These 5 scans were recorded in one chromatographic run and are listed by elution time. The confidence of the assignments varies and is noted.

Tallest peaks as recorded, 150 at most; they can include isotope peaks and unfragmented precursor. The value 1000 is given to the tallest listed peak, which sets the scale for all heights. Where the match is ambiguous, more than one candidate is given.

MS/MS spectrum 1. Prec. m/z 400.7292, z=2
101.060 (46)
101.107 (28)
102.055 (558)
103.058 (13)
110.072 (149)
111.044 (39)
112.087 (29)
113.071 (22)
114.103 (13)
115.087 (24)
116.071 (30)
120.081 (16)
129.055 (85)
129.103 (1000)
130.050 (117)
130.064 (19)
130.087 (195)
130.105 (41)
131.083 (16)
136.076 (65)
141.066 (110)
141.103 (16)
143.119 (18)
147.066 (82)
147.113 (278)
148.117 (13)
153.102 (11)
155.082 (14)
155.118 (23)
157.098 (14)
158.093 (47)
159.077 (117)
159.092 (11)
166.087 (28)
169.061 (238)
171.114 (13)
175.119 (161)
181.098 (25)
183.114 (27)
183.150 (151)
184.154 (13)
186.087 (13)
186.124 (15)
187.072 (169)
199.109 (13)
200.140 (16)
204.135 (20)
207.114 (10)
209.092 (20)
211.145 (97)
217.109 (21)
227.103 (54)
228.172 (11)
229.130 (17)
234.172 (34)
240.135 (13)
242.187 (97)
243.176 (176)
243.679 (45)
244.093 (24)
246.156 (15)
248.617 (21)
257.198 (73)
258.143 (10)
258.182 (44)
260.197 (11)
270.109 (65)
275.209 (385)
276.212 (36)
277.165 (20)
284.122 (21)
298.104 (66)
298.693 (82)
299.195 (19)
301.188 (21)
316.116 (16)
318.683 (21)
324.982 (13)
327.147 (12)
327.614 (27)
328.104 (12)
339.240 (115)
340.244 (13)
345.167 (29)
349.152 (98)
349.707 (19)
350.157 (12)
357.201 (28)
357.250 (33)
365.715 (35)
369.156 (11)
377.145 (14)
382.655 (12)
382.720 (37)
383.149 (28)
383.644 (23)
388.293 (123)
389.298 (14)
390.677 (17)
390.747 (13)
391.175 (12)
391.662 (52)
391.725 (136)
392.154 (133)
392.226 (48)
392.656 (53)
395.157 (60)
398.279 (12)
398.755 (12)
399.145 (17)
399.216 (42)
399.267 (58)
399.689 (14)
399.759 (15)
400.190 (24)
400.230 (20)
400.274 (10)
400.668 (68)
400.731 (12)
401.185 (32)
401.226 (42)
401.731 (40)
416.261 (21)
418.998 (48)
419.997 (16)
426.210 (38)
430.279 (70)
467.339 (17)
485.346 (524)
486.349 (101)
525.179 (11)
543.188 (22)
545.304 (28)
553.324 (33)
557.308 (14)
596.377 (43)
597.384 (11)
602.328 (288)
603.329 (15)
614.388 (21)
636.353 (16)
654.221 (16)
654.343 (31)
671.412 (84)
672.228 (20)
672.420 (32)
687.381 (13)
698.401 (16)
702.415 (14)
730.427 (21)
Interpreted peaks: imm K (101.11) | a1+ (102.06) | a1+ isotope (103.06) | y1-H2O+ (129.10) | y1-NH3+ (130.09) | y1+ (147.11) | y1+ isotope (148.12) | a2+ (159.08) | b2-H2O+ (169.06) | internal-PL-CO (183.15) | internal-PL-CO isotope (184.15) | b2+ (187.07) | internal-EP-CO (199.11) | internal-EP-H2O (209.09) | internal-PL (211.15) | internal-EP (227.10) | internal-LK (242.19) | y4++ (243.18) | y4++ isotope (243.68) | y2-H2O+ (257.20) | y2-NH3+ (258.18) | y2+ (275.21) | y2+ isotope (276.21) | b3-H2O+ (298.10) | y5-H2O++ (298.69) | y5-H2O++ isotope (299.20) | b3+ (316.12) | internal-PLK (339.24) | internal-PLK isotope (340.24) | y3+ (388.29) | y3+ isotope (389.30) | parent-H2O++ (391.73) | parent-H2O++ isotope (392.23) | b4-H2O+ (395.16) | parent++ (400.73) | y4-H2O+ (467.34) | y4+ (485.35) | y4+ isotope (486.35) | y5-H2O+ (596.38) | y5-H2O+ isotope (597.38) | y5+ (614.39) | b6+ (654.34) | y6+ (671.41) | y6+ isotope (672.42)
Assignment: EGEPLKK
Conf.: 95%
Lower-ranked matches: none
Share of listed intensity explained: 60%
Bonds covered: 6 of 6
Residues whose order the peaks leave open: none

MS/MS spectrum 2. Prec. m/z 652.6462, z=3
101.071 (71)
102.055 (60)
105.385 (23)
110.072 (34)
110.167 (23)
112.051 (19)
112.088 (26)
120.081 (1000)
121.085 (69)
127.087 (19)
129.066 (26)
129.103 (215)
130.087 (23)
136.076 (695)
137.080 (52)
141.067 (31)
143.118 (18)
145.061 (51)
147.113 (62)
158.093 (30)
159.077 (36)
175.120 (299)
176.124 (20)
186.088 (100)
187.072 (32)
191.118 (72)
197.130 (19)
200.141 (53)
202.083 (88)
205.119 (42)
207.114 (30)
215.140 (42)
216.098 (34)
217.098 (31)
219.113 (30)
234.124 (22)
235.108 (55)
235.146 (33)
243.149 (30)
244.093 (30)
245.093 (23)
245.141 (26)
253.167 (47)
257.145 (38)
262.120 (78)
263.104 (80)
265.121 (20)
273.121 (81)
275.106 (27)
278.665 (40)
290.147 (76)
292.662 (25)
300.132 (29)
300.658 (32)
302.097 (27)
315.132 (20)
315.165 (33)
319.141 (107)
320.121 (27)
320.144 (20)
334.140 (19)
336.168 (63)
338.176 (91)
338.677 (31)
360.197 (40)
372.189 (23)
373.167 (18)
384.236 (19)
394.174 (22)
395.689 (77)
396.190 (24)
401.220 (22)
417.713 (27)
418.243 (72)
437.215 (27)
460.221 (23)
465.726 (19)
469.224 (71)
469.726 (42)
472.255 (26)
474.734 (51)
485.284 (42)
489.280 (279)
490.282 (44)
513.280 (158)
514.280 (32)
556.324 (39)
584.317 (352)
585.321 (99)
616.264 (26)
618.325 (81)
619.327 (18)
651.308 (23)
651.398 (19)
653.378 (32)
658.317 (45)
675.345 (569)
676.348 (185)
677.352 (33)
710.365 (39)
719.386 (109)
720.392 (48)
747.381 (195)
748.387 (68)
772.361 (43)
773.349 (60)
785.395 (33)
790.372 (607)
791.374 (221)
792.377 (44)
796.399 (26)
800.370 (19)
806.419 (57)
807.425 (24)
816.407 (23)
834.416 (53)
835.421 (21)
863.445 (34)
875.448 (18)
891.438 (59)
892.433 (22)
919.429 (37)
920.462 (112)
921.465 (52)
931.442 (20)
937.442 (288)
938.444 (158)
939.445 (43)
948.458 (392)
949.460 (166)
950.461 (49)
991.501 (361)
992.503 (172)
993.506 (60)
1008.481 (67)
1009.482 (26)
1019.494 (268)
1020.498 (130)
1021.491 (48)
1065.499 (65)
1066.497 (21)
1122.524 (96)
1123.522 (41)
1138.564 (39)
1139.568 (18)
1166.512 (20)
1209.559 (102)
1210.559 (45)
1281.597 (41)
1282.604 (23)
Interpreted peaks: -
Assignment: no peptide assigned

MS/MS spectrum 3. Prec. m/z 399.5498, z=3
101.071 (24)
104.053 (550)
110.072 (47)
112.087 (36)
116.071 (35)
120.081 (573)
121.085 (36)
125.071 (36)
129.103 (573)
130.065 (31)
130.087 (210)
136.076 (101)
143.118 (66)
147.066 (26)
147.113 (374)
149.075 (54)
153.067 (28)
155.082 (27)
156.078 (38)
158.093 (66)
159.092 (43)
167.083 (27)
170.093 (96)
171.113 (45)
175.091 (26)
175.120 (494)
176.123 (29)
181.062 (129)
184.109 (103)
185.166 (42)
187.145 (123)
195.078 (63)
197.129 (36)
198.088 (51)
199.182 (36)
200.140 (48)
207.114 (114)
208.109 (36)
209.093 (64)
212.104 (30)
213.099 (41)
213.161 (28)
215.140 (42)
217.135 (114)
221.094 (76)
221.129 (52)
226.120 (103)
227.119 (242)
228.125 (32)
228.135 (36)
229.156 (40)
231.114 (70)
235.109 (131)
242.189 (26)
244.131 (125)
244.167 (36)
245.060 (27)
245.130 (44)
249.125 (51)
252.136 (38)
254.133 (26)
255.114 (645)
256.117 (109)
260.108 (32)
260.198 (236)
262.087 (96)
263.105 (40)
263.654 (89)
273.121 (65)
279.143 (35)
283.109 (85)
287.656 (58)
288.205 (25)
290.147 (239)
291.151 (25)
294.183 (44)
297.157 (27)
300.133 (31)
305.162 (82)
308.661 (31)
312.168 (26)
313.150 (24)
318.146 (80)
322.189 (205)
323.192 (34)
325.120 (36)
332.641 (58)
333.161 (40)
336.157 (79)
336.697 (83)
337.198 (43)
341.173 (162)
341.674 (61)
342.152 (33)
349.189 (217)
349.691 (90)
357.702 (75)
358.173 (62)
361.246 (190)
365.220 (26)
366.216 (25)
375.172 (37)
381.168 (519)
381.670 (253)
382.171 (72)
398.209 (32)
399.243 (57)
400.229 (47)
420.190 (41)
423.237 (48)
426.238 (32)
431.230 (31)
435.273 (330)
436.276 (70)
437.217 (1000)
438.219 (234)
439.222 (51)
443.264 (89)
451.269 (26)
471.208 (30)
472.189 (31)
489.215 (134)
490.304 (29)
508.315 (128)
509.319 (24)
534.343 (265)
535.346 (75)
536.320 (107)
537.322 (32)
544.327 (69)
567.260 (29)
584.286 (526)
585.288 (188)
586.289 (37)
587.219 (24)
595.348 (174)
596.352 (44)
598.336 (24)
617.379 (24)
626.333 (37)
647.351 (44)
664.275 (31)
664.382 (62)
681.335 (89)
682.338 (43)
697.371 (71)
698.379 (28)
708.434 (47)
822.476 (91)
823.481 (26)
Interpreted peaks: imm M (104.05) | imm F (120.08) | imm F isotope (121.09) | y1-H2O+ (129.10) | y1-NH3+ (130.09) | y1+ (147.11) | y2-H2O+ (242.19) | y2+ (260.20) | internal-SFT-H2O (318.15) | internal-SFT (336.16) | internal-DKN (358.17) | y3+ (361.25) | b3+ (375.17) | internal-KNIS (443.26) | b4-H2O+ (471.21) | b4-NH3+ (472.19) | b4+ (489.22) | y4-H2O+ (490.30) | y4+ (508.32) | y4+ isotope (509.32) | b5-H2O+ (584.29) | b5-H2O+ isotope (585.29) | b5-H2O+ 2nd isotope (586.29) | y5+ (595.35) | y5+ isotope (596.35) | y6+ (708.43) | y7+ (822.48) | y7+ isotope (823.48)
Assignment: MDKNISFTLK
Conf.: 98%
Lower-ranked matches: none
Share of listed intensity explained: 31%
Bonds covered: 7 of 9
Residues whose order the peaks leave open: M1-K3

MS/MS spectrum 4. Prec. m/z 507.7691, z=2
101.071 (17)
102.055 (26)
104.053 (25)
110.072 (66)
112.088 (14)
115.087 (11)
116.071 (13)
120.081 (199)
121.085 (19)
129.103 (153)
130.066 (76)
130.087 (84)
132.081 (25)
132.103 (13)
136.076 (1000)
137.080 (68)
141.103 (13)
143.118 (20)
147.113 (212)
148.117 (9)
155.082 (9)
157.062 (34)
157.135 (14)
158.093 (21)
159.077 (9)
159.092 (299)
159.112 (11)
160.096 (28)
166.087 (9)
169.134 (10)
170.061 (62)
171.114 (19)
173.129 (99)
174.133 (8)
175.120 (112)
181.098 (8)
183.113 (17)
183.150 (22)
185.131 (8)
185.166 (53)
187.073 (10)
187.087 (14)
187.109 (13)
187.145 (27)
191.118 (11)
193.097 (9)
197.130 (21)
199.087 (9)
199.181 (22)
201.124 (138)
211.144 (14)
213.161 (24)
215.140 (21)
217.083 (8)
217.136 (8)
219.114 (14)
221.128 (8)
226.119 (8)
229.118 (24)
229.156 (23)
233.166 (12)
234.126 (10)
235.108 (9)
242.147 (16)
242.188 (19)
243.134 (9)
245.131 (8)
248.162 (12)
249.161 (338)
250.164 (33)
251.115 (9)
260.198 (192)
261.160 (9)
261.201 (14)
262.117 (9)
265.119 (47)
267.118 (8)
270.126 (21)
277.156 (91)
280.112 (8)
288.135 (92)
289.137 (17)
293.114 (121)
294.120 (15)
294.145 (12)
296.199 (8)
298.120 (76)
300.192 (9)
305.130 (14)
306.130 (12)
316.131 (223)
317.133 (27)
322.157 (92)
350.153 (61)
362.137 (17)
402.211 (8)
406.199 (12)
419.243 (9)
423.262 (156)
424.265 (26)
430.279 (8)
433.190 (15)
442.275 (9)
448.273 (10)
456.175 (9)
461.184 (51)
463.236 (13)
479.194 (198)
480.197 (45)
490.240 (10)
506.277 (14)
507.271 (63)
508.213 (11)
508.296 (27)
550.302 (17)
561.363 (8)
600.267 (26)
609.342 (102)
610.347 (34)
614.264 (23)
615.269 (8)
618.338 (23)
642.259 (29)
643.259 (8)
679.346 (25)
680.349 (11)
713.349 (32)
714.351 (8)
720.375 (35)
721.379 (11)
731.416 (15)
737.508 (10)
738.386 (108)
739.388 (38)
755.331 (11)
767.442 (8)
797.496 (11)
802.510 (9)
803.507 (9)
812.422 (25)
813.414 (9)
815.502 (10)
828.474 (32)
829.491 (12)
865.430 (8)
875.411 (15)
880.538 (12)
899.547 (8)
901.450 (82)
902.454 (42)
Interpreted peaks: imm E (102.06) | y1-H2O+ (129.10) | y1-NH3+ (130.09) | imm Y (136.08) | imm Y isotope (137.08) | y1+ (147.11) | y1+ isotope (148.12) | imm W (159.09) | imm W isotope (160.10) | y2-H2O+ (242.19) | a2+ (249.16) | a2+ isotope (250.16) | y2+ (260.20) | y2+ isotope (261.20) | internal-YE-CO (265.12) | b2+ (277.16) | internal-EW-CO (288.14) | internal-EW-CO isotope (289.14) | internal-YE (293.11) | internal-YE isotope (294.12) | internal-EW-H2O (298.12) | internal-EW (316.13) | internal-EW isotope (317.13) | internal-WY-CO (322.16) | internal-WY (350.15) | b3+ (406.20) | y3+ (423.26) | y3+ isotope (424.27) | internal-YEW-H2O (461.18) | internal-WYL (463.24) | internal-YEW (479.19) | internal-YEW isotope (480.20) | y4+ (609.34) | y4+ isotope (610.35) | internal-YEWY (642.26) | internal-YEWY isotope (643.26) | y5-H2O+ (720.38) | y5-H2O+ isotope (721.38) | y5+ (738.39) | y5+ isotope (739.39) | y6+ (901.45) | y6+ isotope (902.45)
Assignment: LYEWYLK
Conf.: 90%
Lower-ranked matches: none
Share of listed intensity explained: 66%
Bonds covered: 6 of 6
Residues whose order the peaks leave open: none

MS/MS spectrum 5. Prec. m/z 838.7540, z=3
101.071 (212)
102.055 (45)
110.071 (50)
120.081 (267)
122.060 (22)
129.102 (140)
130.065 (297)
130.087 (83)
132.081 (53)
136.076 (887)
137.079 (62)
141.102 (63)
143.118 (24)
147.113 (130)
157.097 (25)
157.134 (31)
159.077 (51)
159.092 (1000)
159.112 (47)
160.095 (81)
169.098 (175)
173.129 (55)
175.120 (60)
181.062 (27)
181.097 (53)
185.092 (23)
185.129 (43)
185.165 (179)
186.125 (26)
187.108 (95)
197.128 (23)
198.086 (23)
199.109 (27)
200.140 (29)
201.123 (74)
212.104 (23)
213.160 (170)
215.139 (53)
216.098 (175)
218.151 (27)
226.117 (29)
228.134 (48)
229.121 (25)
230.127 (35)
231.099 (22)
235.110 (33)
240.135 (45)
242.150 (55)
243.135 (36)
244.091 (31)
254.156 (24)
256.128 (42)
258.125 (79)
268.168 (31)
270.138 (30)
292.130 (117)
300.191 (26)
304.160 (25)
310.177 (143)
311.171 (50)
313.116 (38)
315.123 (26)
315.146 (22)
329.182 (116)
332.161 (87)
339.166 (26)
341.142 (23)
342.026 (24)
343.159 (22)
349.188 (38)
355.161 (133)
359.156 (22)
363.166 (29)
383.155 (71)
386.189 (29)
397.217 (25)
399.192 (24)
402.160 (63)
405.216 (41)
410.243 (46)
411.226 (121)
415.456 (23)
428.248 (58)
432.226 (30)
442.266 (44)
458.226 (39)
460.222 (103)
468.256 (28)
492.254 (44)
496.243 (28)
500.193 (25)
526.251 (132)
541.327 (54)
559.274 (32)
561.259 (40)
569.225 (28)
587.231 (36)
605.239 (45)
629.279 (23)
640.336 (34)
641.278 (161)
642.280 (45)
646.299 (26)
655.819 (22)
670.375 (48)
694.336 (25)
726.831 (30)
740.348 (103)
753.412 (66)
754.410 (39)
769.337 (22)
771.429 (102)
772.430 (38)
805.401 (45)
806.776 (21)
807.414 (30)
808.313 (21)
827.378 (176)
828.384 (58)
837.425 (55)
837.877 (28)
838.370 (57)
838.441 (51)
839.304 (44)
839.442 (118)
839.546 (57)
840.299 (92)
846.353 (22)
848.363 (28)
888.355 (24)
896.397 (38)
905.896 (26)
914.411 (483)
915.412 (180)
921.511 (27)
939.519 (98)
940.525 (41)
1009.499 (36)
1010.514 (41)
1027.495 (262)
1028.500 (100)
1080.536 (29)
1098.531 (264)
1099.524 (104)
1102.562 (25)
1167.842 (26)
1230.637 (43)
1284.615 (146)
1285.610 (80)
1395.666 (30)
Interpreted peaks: -
Assignment: not identified

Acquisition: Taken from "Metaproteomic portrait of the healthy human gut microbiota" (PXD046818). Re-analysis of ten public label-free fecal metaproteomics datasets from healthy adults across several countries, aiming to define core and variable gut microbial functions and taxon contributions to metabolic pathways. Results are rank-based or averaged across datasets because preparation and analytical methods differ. Fecal samples from existing datasets; LC-MS/MS data-dependent label-free acquisition on Orbitrap instruments, no subcellular or offline peptide fractionation; preparation per original studies. The proteins were cleaved with trypsin. Note that the data were acquired on orbitrap with HCD fragmentation.